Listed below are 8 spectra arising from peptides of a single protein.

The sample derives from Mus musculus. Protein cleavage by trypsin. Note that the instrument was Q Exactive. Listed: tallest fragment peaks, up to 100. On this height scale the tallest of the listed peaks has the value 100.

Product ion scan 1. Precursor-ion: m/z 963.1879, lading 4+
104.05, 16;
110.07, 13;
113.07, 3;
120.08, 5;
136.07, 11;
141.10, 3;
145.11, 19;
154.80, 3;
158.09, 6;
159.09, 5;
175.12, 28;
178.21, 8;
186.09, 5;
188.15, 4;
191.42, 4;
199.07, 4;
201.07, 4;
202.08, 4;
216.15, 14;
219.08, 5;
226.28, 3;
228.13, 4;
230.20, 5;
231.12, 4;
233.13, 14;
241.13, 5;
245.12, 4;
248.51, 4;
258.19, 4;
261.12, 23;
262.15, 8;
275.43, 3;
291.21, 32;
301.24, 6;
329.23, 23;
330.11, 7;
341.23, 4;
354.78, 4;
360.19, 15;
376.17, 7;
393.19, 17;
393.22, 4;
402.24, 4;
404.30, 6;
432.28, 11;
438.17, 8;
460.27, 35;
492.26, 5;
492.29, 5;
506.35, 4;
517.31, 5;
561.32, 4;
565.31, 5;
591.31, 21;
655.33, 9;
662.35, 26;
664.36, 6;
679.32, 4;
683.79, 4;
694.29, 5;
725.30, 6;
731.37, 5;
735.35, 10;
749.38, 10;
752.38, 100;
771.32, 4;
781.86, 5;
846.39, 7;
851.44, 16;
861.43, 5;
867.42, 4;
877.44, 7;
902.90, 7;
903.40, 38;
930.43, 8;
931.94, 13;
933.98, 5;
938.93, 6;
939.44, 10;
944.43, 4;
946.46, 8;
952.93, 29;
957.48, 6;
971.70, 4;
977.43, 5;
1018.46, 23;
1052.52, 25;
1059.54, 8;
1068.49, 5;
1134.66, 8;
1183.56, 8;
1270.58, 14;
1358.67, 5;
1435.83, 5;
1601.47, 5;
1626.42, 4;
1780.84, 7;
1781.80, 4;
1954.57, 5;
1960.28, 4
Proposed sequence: [+144.1021]-AIMMASQSLMC[+57.0215]GHQDVMVAGGMESMSNVPYVMSR, probability 99%
Labelled peaks:
* 104.05 = immonium M
* 110.07 = immonium H
* 136.07 = immonium Y
* 145.11 = tag ion
* 158.09 = y1-NH3
* 175.12 = y1
* 186.09 = int AGG
* 188.15 = a1
* 201.07 = int SM-H2O
* 202.08 = int SN
* 216.15 = b1
* 219.08 = int SM
* 228.13 = int VAG
* 231.12 = int VM
* 233.13 = int PY-CO
* 245.12 = y2-NH3
* 261.12 = int PY
* 262.15 = y2
* 301.24 = a2
* 329.23 = b2
* 360.19 = int VPY
* 376.17 = y3-NH3
* 393.19 = y3
* 432.28 = a3
* 438.17 = int GHQD
* 460.27 = b3
* 492.26 = y4
* 591.31 = b4
* 655.33 = y5
* 662.35 = b5
* 731.37 = b6-H2O
* 735.35 = y6-NH3
* 749.38 = b6
* 752.38 = y6
* 781.86 = b13++
* 851.44 = y7
* 877.44 = b7
* 903.40 = b15++
* 944.43 = b16-NH3++
* 946.46 = b8-H2O
* 952.93 = b16++
* 1018.46 = b17++
* 1052.52 = y9
* 1059.54 = b9-H2O
* 1183.56 = y10
* 1270.58 = y11

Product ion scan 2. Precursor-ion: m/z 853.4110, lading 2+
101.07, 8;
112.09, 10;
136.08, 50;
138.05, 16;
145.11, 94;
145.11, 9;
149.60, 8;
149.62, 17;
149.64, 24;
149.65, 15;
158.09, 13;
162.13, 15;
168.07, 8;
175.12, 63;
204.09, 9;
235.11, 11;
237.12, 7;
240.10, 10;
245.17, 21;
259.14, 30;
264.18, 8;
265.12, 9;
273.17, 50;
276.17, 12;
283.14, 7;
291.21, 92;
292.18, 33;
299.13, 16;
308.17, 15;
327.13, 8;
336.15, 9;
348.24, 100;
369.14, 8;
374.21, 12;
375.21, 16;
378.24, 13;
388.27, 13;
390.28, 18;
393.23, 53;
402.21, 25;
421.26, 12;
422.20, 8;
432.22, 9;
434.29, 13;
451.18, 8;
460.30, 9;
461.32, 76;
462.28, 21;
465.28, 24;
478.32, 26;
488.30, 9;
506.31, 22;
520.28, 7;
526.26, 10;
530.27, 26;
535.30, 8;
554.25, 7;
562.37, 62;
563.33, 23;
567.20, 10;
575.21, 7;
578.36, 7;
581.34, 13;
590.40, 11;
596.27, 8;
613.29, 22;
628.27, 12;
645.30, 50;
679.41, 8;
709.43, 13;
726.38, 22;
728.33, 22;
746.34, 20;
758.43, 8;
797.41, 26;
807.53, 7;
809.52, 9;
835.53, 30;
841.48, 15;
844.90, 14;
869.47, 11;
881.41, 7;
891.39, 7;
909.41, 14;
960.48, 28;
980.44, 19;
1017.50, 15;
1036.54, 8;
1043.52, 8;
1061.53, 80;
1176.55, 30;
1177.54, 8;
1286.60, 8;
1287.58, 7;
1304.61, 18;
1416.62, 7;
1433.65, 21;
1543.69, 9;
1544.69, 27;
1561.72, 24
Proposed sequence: [+144.1021]-QEQDTYALSSYTR, probability 99%
Labelled peaks:
* 101.07 = immonium Q
* 112.09 = immonium R-NH3
* 136.08 = immonium Y
* 145.11 = tag ion
* 158.09 = y1-NH3
* 175.12 = y1
* 245.17 = a1
* 259.14 = y2-NH3
* 273.17 = b1
* 276.17 = y2
* 336.15 = int TYA
* 374.21 = a2
* 402.21 = b2
* 422.20 = y3-NH3
* 451.18 = int DTYA
* 526.26 = y4
* 530.27 = b3
* 596.27 = y5-NH3
* 613.29 = y5
* 628.27 = b4-NH3
* 645.30 = b4
* 726.38 = y6
* 728.33 = b5-H2O
* 746.34 = b5
* 797.41 = y7
* 844.90 = prec-NH3++
* 881.41 = a6
* 891.39 = b6-H2O
* 909.41 = b6
* 960.48 = y8
* 980.44 = b7
* 1043.52 = y9-H2O
* 1061.53 = y9
* 1176.55 = y10
* 1286.60 = y11-H2O
* 1287.58 = y11-NH3
* 1304.61 = y11
* 1416.62 = y12-NH3
* 1433.65 = y12

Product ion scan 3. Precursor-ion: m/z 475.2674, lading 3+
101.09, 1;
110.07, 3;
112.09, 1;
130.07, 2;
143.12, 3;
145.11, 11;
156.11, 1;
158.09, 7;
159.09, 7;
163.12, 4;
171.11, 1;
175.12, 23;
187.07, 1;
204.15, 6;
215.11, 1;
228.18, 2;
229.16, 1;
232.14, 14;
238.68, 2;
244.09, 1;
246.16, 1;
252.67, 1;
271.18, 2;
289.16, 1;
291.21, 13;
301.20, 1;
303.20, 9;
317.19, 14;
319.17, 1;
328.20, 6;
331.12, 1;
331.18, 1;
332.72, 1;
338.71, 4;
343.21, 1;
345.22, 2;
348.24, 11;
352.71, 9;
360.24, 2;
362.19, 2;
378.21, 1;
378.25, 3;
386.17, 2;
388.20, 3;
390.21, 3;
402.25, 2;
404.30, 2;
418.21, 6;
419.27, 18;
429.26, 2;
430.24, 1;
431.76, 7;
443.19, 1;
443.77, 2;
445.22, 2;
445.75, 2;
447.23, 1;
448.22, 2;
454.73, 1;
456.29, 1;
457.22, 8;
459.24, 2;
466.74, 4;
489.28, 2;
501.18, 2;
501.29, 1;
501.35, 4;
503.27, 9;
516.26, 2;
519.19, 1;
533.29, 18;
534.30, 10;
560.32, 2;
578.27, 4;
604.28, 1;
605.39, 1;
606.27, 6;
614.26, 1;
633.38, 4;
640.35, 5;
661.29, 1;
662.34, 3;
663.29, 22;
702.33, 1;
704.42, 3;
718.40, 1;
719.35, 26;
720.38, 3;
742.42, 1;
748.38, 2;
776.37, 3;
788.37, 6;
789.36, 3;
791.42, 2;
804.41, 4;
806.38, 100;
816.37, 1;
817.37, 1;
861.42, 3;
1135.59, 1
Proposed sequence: [+144.1021]-SK[+144.1021]EAWDAGK[+144.1021], probability 99%
Labelled peaks:
* 145.11 = tag ion
* 159.09 = immonium W
* 204.15 = a1
* 232.14 = b1
* 244.09 = int DAG
* 252.67 = b2++
* 291.21 = y1
* 317.19 = b3++
* 348.24 = y2
* 352.71 = b4++
* 402.25 = y3-NH3
* 419.27 = y3
* 445.75 = b5++
* 503.27 = b6++
* 534.30 = y4
* 605.39 = a3
* 633.38 = b3
* 704.42 = b4
* 720.38 = y5
* 791.42 = y6

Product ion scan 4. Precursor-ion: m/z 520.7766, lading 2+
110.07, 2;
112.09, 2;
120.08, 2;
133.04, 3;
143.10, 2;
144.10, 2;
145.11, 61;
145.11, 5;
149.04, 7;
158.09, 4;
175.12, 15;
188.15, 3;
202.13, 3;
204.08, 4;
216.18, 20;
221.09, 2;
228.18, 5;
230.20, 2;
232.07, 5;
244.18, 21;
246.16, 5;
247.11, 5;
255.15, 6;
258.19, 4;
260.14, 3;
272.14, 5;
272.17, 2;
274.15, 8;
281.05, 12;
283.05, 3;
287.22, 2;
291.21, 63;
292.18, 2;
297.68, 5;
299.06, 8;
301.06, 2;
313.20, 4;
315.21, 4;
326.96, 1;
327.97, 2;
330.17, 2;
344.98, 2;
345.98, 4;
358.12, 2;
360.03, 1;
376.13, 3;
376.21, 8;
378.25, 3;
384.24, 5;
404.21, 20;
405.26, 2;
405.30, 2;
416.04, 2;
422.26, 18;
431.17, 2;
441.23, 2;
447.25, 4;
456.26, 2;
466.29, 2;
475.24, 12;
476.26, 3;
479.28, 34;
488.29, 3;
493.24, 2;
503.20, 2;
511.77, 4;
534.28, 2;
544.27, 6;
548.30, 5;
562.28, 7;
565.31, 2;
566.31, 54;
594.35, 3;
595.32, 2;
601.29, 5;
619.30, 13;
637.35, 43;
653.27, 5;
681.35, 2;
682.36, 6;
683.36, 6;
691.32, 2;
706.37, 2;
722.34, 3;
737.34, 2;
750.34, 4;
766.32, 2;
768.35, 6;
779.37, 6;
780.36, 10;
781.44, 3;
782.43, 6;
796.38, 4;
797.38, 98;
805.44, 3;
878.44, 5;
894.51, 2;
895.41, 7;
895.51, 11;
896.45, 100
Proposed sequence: [+144.1021]-VC[+57.0215]ASGMK[+144.1021], probability 99%
Labelled peaks:
* 133.04 = immonium C(cam)
* 145.11 = tag ion
* 204.08 = int C[+57.0215]A-CO
* 216.18 = a1
* 232.07 = int C[+57.0215]A
* 244.18 = b1
* 291.21 = y1
* 376.13 = int C[+57.0215]ASG
* 376.21 = a2
* 404.21 = b2
* 422.26 = y2
* 447.25 = a3
* 475.24 = b3
* 479.28 = y3
* 511.77 = prec-H2O++
* 534.28 = a4
* 544.27 = b4-H2O
* 548.30 = y4-H2O
* 562.28 = b4
* 566.31 = y4
* 601.29 = b5-H2O
* 619.30 = b5
* 637.35 = y5
* 722.34 = a6
* 750.34 = b6
* 779.37 = y6-H2O
* 797.38 = y6

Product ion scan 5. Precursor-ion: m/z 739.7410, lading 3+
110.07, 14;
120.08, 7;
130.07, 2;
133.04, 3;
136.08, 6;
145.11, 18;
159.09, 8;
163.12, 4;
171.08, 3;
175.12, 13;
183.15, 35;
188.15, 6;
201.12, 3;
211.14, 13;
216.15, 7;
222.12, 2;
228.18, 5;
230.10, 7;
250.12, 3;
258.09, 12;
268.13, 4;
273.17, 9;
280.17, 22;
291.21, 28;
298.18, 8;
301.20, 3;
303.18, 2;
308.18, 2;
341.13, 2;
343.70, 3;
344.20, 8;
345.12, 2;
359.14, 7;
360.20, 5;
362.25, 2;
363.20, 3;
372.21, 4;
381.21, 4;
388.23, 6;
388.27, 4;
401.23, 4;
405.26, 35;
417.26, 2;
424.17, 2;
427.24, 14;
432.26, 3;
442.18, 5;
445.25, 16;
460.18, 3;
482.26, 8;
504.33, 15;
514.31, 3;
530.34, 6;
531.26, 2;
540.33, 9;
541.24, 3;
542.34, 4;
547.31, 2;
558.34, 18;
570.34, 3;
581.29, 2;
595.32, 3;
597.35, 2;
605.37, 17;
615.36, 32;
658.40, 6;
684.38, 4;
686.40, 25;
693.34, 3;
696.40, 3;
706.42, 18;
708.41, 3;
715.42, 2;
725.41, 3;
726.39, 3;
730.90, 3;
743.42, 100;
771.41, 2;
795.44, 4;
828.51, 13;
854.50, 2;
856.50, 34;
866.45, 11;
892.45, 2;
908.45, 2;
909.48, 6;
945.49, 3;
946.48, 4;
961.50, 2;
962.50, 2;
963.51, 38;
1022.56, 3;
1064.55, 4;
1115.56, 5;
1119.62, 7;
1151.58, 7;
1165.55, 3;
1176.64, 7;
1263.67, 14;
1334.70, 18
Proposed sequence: [+144.1021]-QATLGAGLPISTPC[+57.0215]TTVNK[+144.1021], probability 99%
Labelled peaks:
* 133.04 = immonium C(cam)
* 145.11 = tag ion
* 183.15 = int LP-CO
* 201.12 = int IS
* 211.14 = int LP
* 230.10 = int PC[+57.0215]-CO
* 258.09 = int PC[+57.0215]
* 273.17 = b1
* 280.17 = int PIS-H2O
* 291.21 = y1
* 298.18 = int PIS
* 341.13 = int TPC[+57.0215]-H2O
* 344.20 = b2
* 359.14 = int TPC[+57.0215]
* 388.23 = y2-NH3
* 405.26 = y2
* 417.26 = a3
* 427.24 = b3-H2O
* 445.25 = b3
* 460.18 = int TPC[+57.0215]T
* 482.26 = y7++
* 504.33 = y3
* 530.34 = a4
* 540.33 = b4-H2O
* 558.34 = b4
* 597.35 = b5-H2O
* 605.37 = y4
* 615.36 = b5
* 658.40 = a6
* 686.40 = b6
* 706.42 = y5
* 715.42 = a7
* 725.41 = b7-H2O
* 726.39 = b7-NH3
* 743.42 = b7
* 828.51 = a8
* 856.50 = b8
* 866.45 = y6
* 945.49 = y7-H2O
* 946.48 = y7-NH3
* 963.51 = y7
* 1064.55 = y8
* 1151.58 = y9

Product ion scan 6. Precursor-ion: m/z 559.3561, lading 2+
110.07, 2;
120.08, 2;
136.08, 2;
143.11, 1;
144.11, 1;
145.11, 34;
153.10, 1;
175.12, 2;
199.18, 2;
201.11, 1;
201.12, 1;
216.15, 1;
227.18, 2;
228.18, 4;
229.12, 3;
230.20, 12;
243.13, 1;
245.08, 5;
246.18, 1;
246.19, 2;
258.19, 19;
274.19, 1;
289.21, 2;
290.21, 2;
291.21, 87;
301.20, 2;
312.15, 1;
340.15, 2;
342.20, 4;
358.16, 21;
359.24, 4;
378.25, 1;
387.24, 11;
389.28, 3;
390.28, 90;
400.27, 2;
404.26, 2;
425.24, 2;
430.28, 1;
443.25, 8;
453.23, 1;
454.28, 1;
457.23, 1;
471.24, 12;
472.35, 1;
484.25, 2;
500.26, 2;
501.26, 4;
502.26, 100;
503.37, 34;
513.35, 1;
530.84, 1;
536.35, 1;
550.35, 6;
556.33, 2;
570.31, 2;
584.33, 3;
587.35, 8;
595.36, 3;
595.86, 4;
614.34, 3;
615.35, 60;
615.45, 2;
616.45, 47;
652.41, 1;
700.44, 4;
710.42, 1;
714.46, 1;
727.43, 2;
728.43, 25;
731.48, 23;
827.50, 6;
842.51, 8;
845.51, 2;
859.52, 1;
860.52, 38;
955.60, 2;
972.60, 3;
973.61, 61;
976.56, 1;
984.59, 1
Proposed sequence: [+144.1021]-LEDLIVK[+144.1021], probability 99%
Labelled peaks:
* 145.11 = tag ion
* 199.18 = int LI-CO
* 201.12 = int DL-CO
* 227.18 = int LI
* 229.12 = int DL
* 230.20 = a1
* 245.08 = int ED
* 258.19 = b1
* 274.19 = y1-NH3
* 291.21 = y1
* 340.15 = int EDL-H2O
* 342.20 = int DLI
* 358.16 = int EDL
* 359.24 = a2
* 387.24 = b2
* 390.28 = y2
* 471.24 = int EDLI
* 484.25 = b3-H2O
* 502.26 = b3
* 503.37 = y3
* 550.35 = prec-H2O++
* 587.35 = a4
* 615.35 = b4
* 616.45 = y4
* 700.44 = a5
* 710.42 = b5-H2O
* 714.46 = y5-NH3
* 728.43 = b5
* 731.48 = y5
* 827.50 = b6
* 842.51 = y6-H2O
* 860.52 = y6

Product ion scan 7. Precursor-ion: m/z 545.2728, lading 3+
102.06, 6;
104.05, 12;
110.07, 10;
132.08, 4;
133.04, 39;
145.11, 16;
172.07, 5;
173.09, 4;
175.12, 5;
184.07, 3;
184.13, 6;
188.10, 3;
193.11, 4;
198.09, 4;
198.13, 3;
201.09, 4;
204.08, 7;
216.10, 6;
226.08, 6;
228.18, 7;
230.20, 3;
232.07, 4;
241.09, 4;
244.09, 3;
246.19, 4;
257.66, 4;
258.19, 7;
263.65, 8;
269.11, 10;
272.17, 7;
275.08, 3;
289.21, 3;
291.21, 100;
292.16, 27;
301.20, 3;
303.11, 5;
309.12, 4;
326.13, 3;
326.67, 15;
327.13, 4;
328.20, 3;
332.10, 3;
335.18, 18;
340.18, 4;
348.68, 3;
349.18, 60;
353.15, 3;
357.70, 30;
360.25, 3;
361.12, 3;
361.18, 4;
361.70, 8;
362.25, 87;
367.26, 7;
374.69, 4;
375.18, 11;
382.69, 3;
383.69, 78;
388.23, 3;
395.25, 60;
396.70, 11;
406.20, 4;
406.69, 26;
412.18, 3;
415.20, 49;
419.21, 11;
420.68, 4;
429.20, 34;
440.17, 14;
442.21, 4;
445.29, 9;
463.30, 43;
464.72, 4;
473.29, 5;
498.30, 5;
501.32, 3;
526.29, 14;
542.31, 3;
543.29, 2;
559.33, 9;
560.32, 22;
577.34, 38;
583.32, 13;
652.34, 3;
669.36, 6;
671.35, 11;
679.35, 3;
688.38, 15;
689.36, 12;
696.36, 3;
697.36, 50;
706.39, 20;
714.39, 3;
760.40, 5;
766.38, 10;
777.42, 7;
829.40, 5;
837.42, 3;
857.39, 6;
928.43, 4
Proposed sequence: [+144.1021]-IHMGNC[+57.0215]AENTAK[+144.1021], probability 99%
Labelled peaks:
* 102.06 = immonium E
* 104.05 = immonium M
* 110.07 = immonium H
* 133.04 = immonium C(cam)
* 145.11 = tag ion
* 172.07 = int GN
* 173.09 = int TA
* 188.10 = int NT-CO
* 198.09 = int NT-H2O
* 198.13 = b2++
* 201.09 = int AE
* 204.08 = int C[+57.0215]A-CO
* 216.10 = int NT
* 226.08 = int EN-H2O
* 230.20 = a1
* 232.07 = int C[+57.0215]A
* 244.09 = int EN
* 258.19 = b1
* 263.65 = b3++
* 269.11 = int HM
* 275.08 = int NC[+57.0215]
* 291.21 = y1
* 292.16 = b4++
* 303.11 = int MGN
* 326.13 = int HMG
* 332.10 = int GNC[+57.0215]
* 340.18 = b5-H2O++
* 349.18 = b5++
* 361.12 = int C[+57.0215]AE
* 362.25 = y2
* 367.26 = a2
* 395.25 = b2
* 420.68 = b6-NH3++
* 429.20 = b6++
* 440.17 = int HMGN
* 445.29 = y3-H2O
* 463.30 = y3
* 464.72 = b7++
* 498.30 = a3
* 526.29 = b3
* 559.33 = y4-H2O
* 560.32 = y4-NH3
* 577.34 = y4
* 583.32 = b4
* 669.36 = a5
* 679.35 = b5-H2O
* 688.38 = y5-H2O
* 689.36 = y5-NH3
* 697.36 = b5
* 706.39 = y5
* 760.40 = y6-NH3
* 777.42 = y6
* 829.40 = a6
* 857.39 = b6
* 928.43 = b7

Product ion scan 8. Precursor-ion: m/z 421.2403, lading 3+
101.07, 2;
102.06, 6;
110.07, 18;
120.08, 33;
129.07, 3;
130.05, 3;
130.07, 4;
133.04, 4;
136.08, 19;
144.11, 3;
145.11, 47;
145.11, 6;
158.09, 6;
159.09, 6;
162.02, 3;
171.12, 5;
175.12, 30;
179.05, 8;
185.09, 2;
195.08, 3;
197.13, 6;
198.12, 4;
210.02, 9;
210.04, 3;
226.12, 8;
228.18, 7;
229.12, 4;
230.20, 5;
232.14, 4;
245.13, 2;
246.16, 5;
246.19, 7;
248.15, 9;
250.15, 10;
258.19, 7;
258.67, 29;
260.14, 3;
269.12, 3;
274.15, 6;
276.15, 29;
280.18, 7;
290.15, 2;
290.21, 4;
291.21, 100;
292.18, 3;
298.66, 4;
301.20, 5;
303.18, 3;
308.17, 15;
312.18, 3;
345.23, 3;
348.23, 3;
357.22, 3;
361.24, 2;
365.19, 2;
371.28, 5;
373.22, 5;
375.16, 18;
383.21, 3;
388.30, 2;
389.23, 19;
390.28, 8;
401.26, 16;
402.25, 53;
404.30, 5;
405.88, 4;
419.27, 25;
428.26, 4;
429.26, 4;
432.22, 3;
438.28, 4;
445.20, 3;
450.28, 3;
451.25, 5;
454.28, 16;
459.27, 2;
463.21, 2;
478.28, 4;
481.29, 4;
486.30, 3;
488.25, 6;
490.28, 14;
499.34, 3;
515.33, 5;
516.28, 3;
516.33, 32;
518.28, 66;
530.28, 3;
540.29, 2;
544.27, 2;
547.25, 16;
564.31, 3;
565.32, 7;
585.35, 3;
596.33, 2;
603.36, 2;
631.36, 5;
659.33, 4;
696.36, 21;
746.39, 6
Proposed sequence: [+144.1021]-MLEIDPQK[+144.1021], probability 99%
Labelled peaks:
* 101.07 = immonium Q
* 102.06 = immonium E
* 145.11 = tag ion
* 198.12 = int PQ-CO
* 226.12 = int PQ
* 229.12 = int ID
* 248.15 = a1
* 250.15 = y3-NH3++
* 258.67 = y3++
* 276.15 = b1
* 291.21 = y1
* 361.24 = a2
* 389.23 = b2
* 401.26 = y2-H2O
* 402.25 = y2-NH3
* 419.27 = y2
* 490.28 = a3
* 516.33 = y3
* 518.28 = b3
* 603.36 = a4
* 631.36 = b4
* 746.39 = b5

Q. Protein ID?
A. Acetyl-CoA acetyltransferase, mitochondrial (Acat1, Q8QZT1).

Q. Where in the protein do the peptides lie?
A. QATLGAGLPISTPCTTVNK (103-121), VCASGMK (122-128), AIMMASQSLMCGHQDVMVAGGMESMSNVPYVMSR (129-162), LEDLIVK (172-178), IHMGNCAENTAK (188-199), QEQDTYALSSYTR (206-218), SKEAWDAGK (219-227), MLEIDPQK (363-370).

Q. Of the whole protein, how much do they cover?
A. covered=109; length=424 residues; coverage=26%